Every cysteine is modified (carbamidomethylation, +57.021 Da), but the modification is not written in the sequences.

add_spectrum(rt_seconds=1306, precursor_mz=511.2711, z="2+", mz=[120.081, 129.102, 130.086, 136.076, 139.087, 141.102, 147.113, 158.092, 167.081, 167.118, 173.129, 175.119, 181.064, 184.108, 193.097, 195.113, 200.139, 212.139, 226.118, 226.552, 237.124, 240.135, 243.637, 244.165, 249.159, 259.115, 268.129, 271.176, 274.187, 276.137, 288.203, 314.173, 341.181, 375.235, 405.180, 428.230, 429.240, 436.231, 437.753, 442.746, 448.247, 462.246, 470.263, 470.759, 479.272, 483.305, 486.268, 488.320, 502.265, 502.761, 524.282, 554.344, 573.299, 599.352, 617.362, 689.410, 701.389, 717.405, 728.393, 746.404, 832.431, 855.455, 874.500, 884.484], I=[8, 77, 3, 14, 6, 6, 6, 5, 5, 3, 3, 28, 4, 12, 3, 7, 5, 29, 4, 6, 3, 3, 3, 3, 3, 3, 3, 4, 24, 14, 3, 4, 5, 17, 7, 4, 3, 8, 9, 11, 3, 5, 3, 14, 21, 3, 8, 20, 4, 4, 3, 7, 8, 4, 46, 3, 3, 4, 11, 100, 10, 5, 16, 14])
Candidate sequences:
1. M[Oxidation]KEELSIR: very high
Modifications: oxidation on M1
Formula: C42H76N12O15S
Explained intensity: 51%
From protein: Diguanylate cyclase (GGDEF) domain-containing protein (Ferpe_1152, H9UCK9)
Protein positions: 72-79
Neutral mass: 1020.528 Da
Residues the ladder does not order: none
Matched peaks: 158.092 (y1-NH3+); 175.119 (y1+); 212.139 (b2-CH4SO+); 271.176 (y2-NH3+); 276.137 (b2+); 288.203 (y2+); 341.181 (b3-CH4SO+); 375.235 (y3+); 405.180 (b3+); 429.240 (y7-NH3++); 437.753 (y7++); 479.272 (precursor-CH4SO++); 488.320 (y4+); 502.265 (precursor-H2O++); 502.761 (precursor-NH3++); 599.352 (y5-H2O+); 617.362 (y5+); 728.393 (y6-H2O+); 746.404 (y6+); 874.500 (y7+)

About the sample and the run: Species of origin: Fervidobacterium pennivorans DSM 9078. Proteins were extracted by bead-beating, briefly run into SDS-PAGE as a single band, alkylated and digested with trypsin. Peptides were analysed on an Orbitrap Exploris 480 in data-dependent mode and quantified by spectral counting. Experimental condition: strain: DSM 9078; genome: CP003260. Digest: trypsin. Acquisition instrument: Orbitrap Exploris 480.